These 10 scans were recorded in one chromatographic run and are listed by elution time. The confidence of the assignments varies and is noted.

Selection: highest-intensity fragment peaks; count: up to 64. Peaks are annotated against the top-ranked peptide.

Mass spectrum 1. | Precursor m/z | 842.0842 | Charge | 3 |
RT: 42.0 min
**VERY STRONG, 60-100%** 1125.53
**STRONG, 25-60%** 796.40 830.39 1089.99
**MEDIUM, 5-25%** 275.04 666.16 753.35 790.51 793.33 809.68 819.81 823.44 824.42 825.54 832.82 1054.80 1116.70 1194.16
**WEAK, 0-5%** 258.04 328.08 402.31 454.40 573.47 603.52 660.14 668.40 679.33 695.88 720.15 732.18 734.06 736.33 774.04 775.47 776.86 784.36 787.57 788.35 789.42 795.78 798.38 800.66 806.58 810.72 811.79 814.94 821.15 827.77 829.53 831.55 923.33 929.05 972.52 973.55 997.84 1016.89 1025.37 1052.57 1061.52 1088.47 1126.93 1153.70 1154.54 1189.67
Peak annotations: 402.31 -> y4; 668.40 -> y6 +HE; 1089.99 -> y19++; 1125.53 -> y20++ +A; 1194.16 -> y21++ +H; 796.40 -> y21+++; 275.04 -> b2 +HH; 679.33 -> b6; 793.33 -> b7 +N; 929.05 -> b16++; 1116.70 -> y20-H2O++
Match: HHAAYVNNLN[Deamidated]ATEEKYHEALAK (tentative); or HHAAYVNN[Deamidated]LNATEEKYHEALAK (doubtful); or HHAAYVNNLNATEEKYHEALAK as its M+1 isotope (doubtful)

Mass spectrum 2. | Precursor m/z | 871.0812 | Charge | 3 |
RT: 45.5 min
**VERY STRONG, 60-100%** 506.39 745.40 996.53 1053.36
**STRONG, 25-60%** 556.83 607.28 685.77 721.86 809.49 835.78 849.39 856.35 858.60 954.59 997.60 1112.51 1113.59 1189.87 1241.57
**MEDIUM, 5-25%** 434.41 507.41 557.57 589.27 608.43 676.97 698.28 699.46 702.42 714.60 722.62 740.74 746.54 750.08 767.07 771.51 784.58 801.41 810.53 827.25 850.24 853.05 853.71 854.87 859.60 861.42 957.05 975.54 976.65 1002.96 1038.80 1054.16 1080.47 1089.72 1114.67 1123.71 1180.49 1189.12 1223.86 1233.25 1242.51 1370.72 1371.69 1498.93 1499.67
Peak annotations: no assignments
Match: unassigned

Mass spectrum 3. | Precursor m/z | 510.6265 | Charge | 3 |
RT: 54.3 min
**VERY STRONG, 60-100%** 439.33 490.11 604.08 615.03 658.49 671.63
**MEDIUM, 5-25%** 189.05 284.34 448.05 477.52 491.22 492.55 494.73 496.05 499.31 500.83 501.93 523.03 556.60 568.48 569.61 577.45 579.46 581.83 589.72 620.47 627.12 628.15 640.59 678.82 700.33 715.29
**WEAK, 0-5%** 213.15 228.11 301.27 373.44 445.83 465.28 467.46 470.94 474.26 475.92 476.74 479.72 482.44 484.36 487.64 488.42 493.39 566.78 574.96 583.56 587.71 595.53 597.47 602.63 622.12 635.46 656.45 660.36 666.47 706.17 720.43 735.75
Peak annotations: no assignments
Match: no peptide assigned

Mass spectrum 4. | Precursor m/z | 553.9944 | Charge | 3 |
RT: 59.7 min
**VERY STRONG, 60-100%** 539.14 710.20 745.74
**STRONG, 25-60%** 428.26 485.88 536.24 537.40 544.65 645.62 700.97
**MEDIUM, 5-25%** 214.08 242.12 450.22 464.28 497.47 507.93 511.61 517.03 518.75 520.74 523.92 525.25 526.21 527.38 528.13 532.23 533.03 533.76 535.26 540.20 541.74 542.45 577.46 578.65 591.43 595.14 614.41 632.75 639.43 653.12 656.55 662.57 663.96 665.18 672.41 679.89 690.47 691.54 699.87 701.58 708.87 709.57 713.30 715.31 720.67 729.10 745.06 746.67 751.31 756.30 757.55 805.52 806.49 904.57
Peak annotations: 464.28 -> y4; 577.46 -> y5 +L; 690.47 -> y6 +L; 805.52 -> y7 +D; 904.57 -> y8 +V; 517.03 -> y9++ +K; 645.62 -> y11++ +KE; 710.20 -> y12++ +E; 745.74 -> y13++ +A; 242.12 -> b2 +[Carbamidomethyl]-LA; 756.30 -> b6; 428.26 -> b7++ +V; 485.88 -> b8++ +D; 542.45 -> b9++ +L; 729.10 -> b12++ +LFL; 757.55 -> b13++ +G; 700.97 -> y12-H2O++; 214.08 -> a2; 672.41 -> b11++ or y6-H2O; 578.65 -> y5 M+1; 806.49 -> y7 M+1
Match: [Carbamidomethyl]-LAEKEKVDLLFLGK (leaning)

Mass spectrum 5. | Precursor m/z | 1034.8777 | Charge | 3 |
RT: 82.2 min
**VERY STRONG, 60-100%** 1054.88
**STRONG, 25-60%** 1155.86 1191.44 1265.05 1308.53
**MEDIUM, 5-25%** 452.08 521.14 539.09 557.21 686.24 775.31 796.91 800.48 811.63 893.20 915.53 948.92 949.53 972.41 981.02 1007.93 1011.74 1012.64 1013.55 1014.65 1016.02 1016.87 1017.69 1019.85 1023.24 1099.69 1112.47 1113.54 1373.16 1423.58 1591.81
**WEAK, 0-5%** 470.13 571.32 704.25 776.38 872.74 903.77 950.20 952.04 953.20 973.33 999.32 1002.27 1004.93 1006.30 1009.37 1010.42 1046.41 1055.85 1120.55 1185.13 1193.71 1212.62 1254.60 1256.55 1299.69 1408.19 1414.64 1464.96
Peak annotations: 571.32 -> y5; 800.48 -> y7 +TK; 915.53 -> y8 +D; 1099.69 -> y10 +AL; 811.63 -> y15++; 893.20 -> y16++ +Y; 1006.30 -> y18++ +IL; 1054.88 -> y19++ +P; 1112.47 -> y20++ +D; 1155.86 -> y21++ +S; 1191.44 -> y22++ +A; 1265.05 -> y23++ +F; 1308.53 -> y24++ +S; 1373.16 -> y25++ +E; 1423.58 -> y26++ +T; 953.20 -> b17++; 1408.19 -> b26++; 1464.96 -> b27++ +I; 470.13 -> b4-H2O; 557.21 -> b5-H2O; 704.25 -> b6-H2O; 775.31 -> b7-H2O; 949.53 -> y17++ or y26+++; 776.38 -> b7-H2O M+1
Match: [Carbamidomethyl]-EATESFASDPILYRPVAVALDTKGPEIR (tentative); or E[Carbamidomethyl]ATESFASDPILYRPVAVALDTKGPEIR (doubtful)

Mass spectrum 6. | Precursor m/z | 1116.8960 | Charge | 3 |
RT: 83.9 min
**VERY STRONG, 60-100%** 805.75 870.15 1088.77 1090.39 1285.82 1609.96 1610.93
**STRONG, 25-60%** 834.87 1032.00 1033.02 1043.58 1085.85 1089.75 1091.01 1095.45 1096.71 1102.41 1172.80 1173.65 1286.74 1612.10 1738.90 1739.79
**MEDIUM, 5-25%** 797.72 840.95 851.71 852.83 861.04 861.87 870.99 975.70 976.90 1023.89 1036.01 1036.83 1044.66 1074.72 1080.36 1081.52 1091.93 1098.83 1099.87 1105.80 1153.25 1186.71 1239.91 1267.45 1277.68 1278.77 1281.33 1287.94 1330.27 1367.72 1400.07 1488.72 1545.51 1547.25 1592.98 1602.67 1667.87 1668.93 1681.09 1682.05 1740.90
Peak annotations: 1043.58 -> y9; 1172.80 -> y10 +E; 1285.82 -> y11 +L; 1609.96 -> y14 +PNI; 805.75 -> y14++; 1681.09 -> y15 +A; 840.95 -> y15++; 1036.01 -> y19++; 1278.77 -> b12; 834.87 -> b16++; 1367.72 -> b26++; 1488.72 -> b28++ +LE; 1545.51 -> b29++ +L; 1592.98 -> b30-H2O++ or y14-NH3; 1173.65 -> y10 M+1; 1286.74 -> y11 M+1; 1610.93 -> y14 M+1; 1682.05 -> y15 M+1
Match: AKYGK[Carboxymethyl]DATNVGDEGGFAPNILENNEALELLK (doubtful); or AK[Carboxymethyl]YGKDATNVGDEGGFAPNILENNEALELLK (doubtful)

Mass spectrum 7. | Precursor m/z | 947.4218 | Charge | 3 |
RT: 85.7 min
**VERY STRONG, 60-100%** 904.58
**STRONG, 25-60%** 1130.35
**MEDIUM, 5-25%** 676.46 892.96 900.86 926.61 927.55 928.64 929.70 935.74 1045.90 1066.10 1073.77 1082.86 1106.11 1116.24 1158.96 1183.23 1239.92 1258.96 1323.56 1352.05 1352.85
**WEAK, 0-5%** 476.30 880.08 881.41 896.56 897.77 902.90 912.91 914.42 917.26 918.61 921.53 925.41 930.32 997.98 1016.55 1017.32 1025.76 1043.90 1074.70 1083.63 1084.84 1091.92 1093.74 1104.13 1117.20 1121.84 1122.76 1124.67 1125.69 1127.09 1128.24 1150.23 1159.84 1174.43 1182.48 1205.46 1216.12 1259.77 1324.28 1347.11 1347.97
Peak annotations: 476.30 -> y4; 676.46 -> y6 +AE; 1124.67 -> y9 +WFD; 1066.10 -> y17++; 1158.96 -> y18++ +W; 1258.96 -> y20++ +SL; 1323.56 -> y21++ +E; 1352.05 -> y22++ +G; 1082.86 -> b17++; 1183.23 -> b19++ +AE
Match: HGESLWNQEN[Deamidated]RFC[Carbamidomethyl]GWFDAELSEK (leaning); or HGESLWN[Deamidated]QENRFC[Carbamidomethyl]GWFDAELSEK (doubtful); or HGESLWNQ[Deamidated]ENRFC[Carbamidomethyl]GWFDAELSEK (doubtful)

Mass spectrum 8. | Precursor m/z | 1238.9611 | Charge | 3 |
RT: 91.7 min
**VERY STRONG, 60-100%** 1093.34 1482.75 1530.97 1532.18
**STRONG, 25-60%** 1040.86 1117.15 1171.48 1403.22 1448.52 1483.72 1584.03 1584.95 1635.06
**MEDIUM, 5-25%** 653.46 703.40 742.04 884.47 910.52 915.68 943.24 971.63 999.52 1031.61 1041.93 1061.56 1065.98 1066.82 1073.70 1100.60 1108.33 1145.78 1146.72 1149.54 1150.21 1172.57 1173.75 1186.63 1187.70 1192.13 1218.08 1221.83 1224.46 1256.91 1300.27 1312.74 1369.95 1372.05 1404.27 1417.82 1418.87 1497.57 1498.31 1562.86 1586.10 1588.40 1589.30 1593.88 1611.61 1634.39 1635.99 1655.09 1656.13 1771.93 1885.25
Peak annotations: 1031.61 -> y9; 1145.78 -> y11 +GG; 1372.05 -> y13 +LL; 1584.03 -> y15 +PD; 1655.09 -> y16 +A; 1040.86 -> y20++; 1403.22 -> y26++; 1482.75 -> y27++ +C[Carbamidomethyl]; 1588.40 -> y29++ +NP; 653.46 -> b6; 910.52 -> b8 +PC[Carbamidomethyl]; 1635.06 -> b14; 1146.72 -> y11 M+1; 1584.95 -> y15 M+1; 1635.99 -> b14 M+1; 1656.13 -> y16 M+1
Match: VPITQNPC[Carbamidomethyl]PPLKEC[Carbamidomethyl]PPC[Carbamidomethyl]AAPDLLGGPSVFIFPPK as its M+1 isotope (tentative); or VPITQ[Deamidated]NPC[Carbamidomethyl]PPLKEC[Carbamidomethyl]PPC[Carbamidomethyl]AAPDLLGGPSVFIFPPK (doubtful); or VPITQN[Deamidated]PC[Carbamidomethyl]PPLKEC[Carbamidomethyl]PPC[Carbamidomethyl]AAPDLLGGPSVFIFPPK (doubtful)

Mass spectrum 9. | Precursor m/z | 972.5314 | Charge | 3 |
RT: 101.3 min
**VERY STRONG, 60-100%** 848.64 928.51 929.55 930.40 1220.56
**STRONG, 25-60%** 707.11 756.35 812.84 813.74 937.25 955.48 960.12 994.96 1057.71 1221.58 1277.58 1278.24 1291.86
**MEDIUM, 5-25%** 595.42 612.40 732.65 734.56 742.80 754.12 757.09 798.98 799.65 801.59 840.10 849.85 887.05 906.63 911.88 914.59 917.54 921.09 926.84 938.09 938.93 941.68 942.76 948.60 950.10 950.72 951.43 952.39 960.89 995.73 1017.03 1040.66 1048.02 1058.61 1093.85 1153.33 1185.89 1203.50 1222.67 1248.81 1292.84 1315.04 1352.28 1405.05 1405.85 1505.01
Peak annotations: 732.65 -> y7; 928.51 -> y9 +PV; 1057.71 -> y10 +E; 1220.56 -> y11 +Y; 1291.86 -> y12 +A; 1405.05 -> y13 +L; 1352.28 -> y24++; 612.40 -> b6; 707.11 -> b12++; 756.35 -> b13++ +V; 812.84 -> b14++ +L; 848.64 -> b15++ +A; 994.96 -> b17++ +YE; 1185.89 -> b20++ +PVW; 1040.66 -> y10-NH3; 595.42 -> b6-NH3; 929.55 -> y9 M+1; 1058.61 -> y10 M+1; 1221.58 -> y11 M+1; 1292.84 -> y12 M+1
Match: VIADNVKDWSK[Carbamidomethyl]VVLAYEPVWAIGTGK (tentative); or VIADNVK[Carbamidomethyl]DWSKVVLAYEPVWAIGTGK (doubtful)

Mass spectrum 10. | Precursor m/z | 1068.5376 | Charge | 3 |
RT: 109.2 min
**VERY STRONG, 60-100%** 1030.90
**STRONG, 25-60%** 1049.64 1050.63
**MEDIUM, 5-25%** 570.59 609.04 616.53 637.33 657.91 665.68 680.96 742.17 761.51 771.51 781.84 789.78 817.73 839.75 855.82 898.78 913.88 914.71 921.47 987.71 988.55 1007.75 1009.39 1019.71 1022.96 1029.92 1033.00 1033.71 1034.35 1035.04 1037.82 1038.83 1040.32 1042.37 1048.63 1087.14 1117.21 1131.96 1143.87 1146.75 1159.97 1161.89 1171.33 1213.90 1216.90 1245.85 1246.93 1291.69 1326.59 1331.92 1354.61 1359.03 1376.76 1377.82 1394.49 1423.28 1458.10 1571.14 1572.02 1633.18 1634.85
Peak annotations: 789.78 -> y6; 1159.97 -> y9 +PC[Carbamidomethyl]I; 1216.90 -> y10 +G; 609.04 -> y10++; 1376.76 -> y11 +C[Carbamidomethyl]; 781.84 -> y13++ +NA; 1633.18 -> y14 +A; 1143.87 -> y21++; 761.51 -> b7; 1033.00 -> b9 +RD; 1131.96 -> b10 +V; 1245.85 -> b12 +GG; 1359.03 -> b13 +I; 1458.10 -> b14 +V; 1571.14 -> b15 +L; 1022.96 -> b20++; 1246.93 -> b12 M+1; 1377.82 -> y11 M+1; 1572.02 -> b15 M+1
Match: DGYAQILRDVGGIVLANAC[Carbamidomethyl]GPC[Carbamidomethyl]IGQWDRK as its M+1 isotope (confident)
PTMs: carbamidomethylation on C19 and carbamidomethylation on C22; Molecular formula: C138H220N42O42S2; Calculated monoisotopic mass: 3201.5812 Da; Bonds covered: 13 of 28; Stretches of unproven order: D1-L7, N17-A18, P21-I23, G24-K29

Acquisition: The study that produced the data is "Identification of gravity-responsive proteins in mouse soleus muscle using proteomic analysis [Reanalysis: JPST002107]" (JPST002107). Source species: Mus musculus. Proteomic study of mouse soleus muscle under altered gravity (spaceflight, hypergravity and hindlimb unloading) to find gravity-responsive proteins linked to muscle and bone loss. Muscles from male C57BL/6J mice were analysed against matched controls, and soluble and insoluble protein fractions appear to have been measured separately. Digestion protease: trypsin. Instrument used: LTQ Orbitrap Elite. Fragmentation used: CID. Expect fragment mass errors of up to 0.5 m/z.